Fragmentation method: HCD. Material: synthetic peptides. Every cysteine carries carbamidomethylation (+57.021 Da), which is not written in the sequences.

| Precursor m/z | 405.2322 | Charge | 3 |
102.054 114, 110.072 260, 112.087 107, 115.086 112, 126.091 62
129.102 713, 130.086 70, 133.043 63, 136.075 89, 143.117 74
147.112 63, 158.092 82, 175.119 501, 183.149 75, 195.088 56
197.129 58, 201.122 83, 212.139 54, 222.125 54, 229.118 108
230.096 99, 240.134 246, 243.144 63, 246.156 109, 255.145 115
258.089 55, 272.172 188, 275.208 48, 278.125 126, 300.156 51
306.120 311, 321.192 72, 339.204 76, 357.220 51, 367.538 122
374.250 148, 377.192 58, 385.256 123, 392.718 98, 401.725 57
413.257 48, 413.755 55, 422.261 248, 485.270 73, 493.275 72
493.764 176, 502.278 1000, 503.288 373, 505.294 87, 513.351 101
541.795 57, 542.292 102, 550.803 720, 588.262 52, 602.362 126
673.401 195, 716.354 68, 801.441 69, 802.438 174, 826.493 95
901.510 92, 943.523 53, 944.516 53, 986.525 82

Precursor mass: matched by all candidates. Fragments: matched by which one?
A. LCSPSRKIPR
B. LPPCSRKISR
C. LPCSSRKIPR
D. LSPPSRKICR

C
b and y ion matches: 5 for A, 3 for B, 7 for C and 3 for D.

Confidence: firm
Peaks accounted for: 112.09 -> R-NH3 immonium | 133.04 -> C(cam) immonium | 158.09 -> y(1)-NH3+ | 175.12 -> y(1)+ | 183.15 -> a(2)+ | 230.10 -> internal PC-CO | 255.15 -> y(2)-NH3+ | 258.09 -> internal PC | 272.17 -> y(2)+ | 367.54 -> y(9)+++ | 385.26 -> y(3)+ | 413.26 -> y(7)-H2O++ | 422.26 -> y(7)++ | 493.28 -> y(8)-H2O++ | 493.76 -> y(8)-NH3++ | 502.28 -> y(8)++ | 513.35 -> y(4)+ | 541.80 -> y(9)-H2O++ | 542.29 -> y(9)-NH3++ | 550.80 -> y(9)++ | 716.35 -> internal PCSSRK | 826.49 -> y(7)-NH3+ | 986.53 -> y(8)-NH3+